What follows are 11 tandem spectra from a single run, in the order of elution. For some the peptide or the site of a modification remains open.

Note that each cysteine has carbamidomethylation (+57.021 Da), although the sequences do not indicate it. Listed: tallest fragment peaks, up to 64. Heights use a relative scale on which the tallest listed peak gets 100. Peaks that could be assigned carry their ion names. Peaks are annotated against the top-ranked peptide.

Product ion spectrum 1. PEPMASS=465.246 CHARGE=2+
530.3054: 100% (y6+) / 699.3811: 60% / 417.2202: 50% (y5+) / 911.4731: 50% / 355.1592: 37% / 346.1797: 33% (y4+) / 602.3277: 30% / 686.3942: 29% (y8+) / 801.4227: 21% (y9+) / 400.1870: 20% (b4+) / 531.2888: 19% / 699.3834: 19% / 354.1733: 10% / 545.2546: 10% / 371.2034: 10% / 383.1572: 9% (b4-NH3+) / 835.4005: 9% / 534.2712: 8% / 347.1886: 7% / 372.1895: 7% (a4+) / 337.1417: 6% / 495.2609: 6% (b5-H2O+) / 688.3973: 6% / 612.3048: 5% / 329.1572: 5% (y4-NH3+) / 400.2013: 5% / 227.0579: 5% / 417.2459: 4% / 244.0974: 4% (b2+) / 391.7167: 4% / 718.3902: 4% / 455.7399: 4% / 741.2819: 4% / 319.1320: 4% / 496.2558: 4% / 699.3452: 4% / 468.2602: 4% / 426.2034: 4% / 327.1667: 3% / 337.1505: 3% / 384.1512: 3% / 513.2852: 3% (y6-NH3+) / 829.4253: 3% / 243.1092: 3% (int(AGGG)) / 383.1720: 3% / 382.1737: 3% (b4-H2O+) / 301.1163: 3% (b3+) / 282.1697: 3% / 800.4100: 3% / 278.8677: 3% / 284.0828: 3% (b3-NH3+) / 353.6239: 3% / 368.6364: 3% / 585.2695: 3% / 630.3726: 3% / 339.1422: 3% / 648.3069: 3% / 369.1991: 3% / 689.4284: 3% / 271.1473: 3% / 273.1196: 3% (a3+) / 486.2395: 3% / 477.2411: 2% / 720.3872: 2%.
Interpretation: QDGVLAGGGR (near certain, 99%)
Modified residues: none
Explained intensity: 44%
Probable second peptide in the scan: GATPAIQDR/2 at m/z 464.75, with b4+ = 327.1667 | y4+ = 531.2888 | y5+ = 602.3277 | y6+ = 699.3811

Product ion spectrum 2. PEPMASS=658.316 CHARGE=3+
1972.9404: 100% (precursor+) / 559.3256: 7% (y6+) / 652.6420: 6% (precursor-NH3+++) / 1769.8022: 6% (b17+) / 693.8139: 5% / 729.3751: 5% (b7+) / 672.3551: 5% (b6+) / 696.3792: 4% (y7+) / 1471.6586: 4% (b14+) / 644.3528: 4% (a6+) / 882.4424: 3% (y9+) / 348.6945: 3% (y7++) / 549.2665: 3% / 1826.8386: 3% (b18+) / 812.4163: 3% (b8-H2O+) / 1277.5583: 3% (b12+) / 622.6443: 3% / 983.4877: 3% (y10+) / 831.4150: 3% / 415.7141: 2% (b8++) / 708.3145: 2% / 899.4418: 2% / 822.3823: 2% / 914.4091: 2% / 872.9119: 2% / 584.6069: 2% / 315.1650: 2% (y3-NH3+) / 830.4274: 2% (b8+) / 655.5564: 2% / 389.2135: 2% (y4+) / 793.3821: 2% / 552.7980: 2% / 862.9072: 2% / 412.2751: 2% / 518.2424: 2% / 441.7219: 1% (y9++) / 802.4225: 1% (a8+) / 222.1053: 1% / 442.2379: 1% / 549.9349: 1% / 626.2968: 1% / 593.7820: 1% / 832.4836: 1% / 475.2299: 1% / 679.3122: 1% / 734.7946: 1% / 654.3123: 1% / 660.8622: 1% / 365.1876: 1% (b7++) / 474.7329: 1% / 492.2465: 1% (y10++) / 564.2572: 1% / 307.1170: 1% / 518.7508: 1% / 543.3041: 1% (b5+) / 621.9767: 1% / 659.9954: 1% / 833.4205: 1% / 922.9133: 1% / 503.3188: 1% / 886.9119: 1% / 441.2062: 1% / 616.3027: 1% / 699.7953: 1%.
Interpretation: RAIAMEGTCTGEHGIGQGK (near certain, 99%)
Modified residues: only the fixed ones
Explained intensity: 72%

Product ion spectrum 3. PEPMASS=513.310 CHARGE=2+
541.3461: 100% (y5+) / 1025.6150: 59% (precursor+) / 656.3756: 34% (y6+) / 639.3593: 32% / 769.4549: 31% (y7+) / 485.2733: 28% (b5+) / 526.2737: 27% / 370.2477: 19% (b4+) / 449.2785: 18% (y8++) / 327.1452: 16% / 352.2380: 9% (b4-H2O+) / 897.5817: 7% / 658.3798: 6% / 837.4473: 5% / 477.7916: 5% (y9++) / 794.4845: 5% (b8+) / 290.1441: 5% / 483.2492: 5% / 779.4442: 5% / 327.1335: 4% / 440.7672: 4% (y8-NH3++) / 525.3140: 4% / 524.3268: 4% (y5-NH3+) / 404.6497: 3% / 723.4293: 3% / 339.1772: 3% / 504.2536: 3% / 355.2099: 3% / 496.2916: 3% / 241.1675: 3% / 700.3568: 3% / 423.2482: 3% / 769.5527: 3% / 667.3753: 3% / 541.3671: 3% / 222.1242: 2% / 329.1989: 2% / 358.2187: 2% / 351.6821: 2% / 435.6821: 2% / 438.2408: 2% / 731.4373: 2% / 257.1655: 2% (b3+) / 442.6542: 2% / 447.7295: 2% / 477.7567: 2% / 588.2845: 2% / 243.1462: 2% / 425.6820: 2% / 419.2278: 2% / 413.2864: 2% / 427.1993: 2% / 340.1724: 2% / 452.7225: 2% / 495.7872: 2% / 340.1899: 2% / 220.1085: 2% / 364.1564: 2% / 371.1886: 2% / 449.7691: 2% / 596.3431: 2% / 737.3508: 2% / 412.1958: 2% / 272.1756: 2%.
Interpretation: AGKLDPVIGR (near certain, 99%)
Modified residues: none
Explained intensity: 60%

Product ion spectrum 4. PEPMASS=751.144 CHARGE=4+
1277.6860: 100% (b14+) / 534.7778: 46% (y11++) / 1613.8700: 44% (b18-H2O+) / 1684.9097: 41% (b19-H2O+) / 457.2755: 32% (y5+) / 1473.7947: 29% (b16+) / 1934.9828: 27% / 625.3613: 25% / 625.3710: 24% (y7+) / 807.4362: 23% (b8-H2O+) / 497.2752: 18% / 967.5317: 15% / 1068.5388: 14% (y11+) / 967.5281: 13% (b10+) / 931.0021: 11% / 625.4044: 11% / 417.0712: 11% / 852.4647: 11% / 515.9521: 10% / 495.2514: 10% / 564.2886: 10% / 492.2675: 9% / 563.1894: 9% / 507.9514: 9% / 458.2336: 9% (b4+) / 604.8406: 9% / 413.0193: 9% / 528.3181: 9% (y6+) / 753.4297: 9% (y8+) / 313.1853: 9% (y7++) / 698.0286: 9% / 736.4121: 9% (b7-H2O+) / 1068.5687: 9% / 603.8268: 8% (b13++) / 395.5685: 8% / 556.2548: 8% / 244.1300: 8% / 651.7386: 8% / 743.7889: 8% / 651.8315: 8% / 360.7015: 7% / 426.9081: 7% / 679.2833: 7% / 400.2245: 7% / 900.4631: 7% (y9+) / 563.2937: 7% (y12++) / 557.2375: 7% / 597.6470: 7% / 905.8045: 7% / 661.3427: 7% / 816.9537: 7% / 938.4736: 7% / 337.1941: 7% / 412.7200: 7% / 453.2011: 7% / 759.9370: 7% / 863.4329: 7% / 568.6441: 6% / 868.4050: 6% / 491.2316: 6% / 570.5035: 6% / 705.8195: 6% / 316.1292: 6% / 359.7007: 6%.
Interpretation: KEEAKPAAAAPAAAPVASASSGPAM[+15.9949]QPAPAAAK (very likely, 90%)
Modified residues: oxidation on M25
Explained intensity: 51%

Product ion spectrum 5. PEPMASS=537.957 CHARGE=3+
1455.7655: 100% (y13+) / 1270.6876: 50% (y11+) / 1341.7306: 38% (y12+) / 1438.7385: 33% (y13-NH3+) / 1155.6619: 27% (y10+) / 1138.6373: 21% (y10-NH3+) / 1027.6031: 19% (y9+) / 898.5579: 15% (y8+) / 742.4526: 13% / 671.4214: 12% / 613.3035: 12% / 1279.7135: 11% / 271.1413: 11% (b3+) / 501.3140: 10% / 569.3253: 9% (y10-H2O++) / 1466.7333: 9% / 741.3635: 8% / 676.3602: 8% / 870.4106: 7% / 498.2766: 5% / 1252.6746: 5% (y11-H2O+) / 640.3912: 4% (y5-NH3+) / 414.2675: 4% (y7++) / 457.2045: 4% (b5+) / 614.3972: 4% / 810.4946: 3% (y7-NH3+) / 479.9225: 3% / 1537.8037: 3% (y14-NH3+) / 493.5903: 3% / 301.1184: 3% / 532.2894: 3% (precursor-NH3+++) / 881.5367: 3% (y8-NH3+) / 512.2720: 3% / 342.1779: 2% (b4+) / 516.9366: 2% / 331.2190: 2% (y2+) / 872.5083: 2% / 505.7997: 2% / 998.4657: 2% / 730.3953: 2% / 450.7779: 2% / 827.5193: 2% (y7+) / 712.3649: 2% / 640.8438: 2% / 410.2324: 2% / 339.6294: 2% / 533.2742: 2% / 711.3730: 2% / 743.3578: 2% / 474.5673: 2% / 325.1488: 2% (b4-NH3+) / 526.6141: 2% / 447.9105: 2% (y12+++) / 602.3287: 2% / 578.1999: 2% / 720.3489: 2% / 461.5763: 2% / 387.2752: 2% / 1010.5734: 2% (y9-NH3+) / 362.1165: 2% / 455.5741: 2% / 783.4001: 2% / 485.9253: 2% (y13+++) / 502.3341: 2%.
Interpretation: GVNADQEAGINIVRR (near certain, 99%)
Modified residues: none
Explained intensity: 70%

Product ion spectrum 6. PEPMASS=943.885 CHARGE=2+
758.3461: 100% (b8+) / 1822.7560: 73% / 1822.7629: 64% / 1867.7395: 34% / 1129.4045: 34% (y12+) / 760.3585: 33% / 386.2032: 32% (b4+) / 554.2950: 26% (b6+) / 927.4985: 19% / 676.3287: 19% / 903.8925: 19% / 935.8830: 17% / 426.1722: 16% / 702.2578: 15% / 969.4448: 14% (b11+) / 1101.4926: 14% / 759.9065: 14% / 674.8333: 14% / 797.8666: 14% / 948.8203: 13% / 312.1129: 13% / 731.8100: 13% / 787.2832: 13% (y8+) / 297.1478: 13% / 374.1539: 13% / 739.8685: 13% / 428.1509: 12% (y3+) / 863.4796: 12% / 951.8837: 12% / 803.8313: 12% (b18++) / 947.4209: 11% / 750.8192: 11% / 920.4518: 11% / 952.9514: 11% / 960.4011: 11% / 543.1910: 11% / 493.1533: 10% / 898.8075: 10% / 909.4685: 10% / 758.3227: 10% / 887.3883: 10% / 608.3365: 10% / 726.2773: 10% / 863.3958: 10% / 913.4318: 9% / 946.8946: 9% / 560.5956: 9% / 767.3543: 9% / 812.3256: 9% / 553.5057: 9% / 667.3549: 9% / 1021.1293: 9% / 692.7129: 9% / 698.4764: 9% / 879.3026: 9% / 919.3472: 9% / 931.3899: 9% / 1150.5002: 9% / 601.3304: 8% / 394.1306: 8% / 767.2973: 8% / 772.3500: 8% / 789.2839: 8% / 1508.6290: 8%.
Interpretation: KDAAPAGM[+15.9949]PGGMGGMGGM[+15.9949]DF (likely, 65%) or KDAAPAGM[+15.9949]PGGMGGM[+15.9949]GGMDF (long shot, 20%) or KDAAPAGM[+15.9949]PGGM[+15.9949]GGMGGMDF (long shot, 5%)
Same sequence; the site is what is uncertain.

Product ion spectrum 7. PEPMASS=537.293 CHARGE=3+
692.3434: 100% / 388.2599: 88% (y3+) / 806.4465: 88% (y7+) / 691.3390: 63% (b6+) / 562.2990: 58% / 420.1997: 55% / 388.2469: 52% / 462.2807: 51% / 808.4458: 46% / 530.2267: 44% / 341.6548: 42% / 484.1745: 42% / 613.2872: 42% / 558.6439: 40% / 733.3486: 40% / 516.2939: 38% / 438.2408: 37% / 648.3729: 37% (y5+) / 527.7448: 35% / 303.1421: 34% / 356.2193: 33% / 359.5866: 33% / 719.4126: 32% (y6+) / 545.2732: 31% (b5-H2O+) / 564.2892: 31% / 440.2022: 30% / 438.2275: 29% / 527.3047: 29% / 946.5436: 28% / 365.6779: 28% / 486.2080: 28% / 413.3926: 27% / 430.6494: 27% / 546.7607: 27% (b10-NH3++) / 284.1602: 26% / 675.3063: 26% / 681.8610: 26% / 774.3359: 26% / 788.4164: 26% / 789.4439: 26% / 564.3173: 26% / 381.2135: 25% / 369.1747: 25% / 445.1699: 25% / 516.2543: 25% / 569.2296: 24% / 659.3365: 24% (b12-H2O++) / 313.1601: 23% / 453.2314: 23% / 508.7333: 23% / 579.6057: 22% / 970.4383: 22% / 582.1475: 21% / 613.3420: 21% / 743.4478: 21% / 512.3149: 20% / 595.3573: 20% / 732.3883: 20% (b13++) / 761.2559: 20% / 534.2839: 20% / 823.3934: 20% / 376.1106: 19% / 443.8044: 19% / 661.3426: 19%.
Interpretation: KYSPSQISAM[+15.9949]ILQK (very likely, 90%)
Modified residues: oxidation on M10
Explained intensity: 19%

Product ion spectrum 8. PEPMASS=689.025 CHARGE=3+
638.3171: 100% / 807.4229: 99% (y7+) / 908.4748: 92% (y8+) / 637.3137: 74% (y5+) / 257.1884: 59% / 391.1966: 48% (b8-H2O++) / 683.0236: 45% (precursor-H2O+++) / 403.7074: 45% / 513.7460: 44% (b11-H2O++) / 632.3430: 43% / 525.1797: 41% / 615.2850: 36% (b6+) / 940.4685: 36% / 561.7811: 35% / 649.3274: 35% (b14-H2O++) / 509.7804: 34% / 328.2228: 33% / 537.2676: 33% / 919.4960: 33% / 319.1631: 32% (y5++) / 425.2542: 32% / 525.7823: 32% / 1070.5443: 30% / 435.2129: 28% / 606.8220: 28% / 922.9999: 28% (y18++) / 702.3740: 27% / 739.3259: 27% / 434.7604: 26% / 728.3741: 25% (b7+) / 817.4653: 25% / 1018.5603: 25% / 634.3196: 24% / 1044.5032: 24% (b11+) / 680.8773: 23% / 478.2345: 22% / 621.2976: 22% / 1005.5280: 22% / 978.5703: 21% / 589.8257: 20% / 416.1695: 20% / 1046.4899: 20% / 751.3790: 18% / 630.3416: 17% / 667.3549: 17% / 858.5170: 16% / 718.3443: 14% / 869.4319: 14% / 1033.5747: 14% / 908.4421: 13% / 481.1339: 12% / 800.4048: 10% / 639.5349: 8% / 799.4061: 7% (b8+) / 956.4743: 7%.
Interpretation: GYHGVTIASASLTGLPNNHR (very likely, 90%)
Modified residues: none
Explained intensity: 34%

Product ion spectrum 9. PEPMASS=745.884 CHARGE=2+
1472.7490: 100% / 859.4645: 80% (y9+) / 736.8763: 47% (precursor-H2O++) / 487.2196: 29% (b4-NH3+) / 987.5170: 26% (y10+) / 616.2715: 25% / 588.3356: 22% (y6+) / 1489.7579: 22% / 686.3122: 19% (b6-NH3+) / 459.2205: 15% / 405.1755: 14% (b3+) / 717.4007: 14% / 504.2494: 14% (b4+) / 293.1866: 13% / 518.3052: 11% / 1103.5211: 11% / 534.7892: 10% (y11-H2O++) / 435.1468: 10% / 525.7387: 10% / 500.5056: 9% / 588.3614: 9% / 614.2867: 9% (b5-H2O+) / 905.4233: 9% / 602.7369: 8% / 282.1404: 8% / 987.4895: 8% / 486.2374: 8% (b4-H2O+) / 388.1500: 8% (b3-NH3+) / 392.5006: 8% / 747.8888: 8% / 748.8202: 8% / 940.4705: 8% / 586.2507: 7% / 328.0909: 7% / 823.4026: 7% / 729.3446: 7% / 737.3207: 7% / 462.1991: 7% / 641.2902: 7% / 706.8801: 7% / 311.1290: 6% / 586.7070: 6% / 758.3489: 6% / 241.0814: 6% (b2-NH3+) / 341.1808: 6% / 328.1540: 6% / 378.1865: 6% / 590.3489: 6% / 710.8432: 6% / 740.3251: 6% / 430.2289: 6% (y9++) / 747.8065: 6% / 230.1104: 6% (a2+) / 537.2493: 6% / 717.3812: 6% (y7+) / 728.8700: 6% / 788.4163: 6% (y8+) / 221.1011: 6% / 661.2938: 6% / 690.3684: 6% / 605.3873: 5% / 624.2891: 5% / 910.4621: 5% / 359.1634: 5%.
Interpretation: QEFVQAAEALGATR (very likely, 90%)
Modified residues: none
Explained intensity: 40%

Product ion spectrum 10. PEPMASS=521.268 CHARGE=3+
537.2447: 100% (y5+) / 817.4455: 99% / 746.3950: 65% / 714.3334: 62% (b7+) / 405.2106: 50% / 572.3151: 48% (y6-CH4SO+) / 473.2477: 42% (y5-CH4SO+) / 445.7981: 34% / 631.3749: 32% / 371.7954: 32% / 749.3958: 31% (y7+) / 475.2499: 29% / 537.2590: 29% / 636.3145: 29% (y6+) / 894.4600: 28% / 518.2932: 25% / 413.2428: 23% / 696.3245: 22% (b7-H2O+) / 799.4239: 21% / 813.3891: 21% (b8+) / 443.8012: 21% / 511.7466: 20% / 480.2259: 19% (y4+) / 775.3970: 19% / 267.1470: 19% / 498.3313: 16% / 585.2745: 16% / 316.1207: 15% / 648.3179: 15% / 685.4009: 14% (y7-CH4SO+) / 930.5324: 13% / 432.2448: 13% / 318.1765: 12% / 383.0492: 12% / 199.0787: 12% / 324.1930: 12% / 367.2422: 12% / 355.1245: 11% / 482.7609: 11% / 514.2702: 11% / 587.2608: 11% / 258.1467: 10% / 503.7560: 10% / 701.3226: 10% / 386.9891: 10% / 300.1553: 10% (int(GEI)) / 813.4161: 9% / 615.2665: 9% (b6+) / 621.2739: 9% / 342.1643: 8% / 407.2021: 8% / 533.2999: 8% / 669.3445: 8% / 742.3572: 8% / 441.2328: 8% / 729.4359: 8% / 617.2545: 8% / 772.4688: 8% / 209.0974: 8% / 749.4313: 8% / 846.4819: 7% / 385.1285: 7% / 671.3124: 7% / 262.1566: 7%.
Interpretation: AGEIDEVVLVGGM[+15.9949]TR (very likely, 90%)
Modified residues: oxidation on M13
Explained intensity: 31%

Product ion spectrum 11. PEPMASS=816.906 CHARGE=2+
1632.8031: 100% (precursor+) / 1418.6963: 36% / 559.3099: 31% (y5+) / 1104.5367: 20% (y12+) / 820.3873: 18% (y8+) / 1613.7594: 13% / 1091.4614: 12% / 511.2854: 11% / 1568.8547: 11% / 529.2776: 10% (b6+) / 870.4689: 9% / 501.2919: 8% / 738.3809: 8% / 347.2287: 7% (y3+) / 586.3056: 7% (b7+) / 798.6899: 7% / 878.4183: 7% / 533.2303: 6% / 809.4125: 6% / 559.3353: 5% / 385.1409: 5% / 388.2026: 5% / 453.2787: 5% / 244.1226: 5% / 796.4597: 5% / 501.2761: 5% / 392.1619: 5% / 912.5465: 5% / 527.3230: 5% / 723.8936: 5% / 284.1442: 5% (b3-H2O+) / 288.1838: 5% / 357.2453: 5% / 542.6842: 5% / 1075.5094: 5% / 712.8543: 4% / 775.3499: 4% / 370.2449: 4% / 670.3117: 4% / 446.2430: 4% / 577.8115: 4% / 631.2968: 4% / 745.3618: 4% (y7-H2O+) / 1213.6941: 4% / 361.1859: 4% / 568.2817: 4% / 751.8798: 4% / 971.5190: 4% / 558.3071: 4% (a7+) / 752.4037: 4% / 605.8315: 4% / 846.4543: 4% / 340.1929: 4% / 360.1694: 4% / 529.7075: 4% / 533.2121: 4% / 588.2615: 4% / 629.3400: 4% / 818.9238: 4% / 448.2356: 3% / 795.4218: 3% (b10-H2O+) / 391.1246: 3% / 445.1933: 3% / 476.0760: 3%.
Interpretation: MGLGGLGGGLGGM[+15.9949]PDLSK (very likely, 90%)
Modified residues: oxidation on M13
Explained intensity: 41%

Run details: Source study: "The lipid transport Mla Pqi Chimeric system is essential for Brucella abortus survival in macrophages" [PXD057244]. The sample under study is from Brucella abortus. Experimental condition: material: cell lysate; extract: Strep-tag affinity pull-down of MpcA (MagStrep XT beads). Protein digestion was performed with trypsin. Note that the instrument was timsTOF Pro.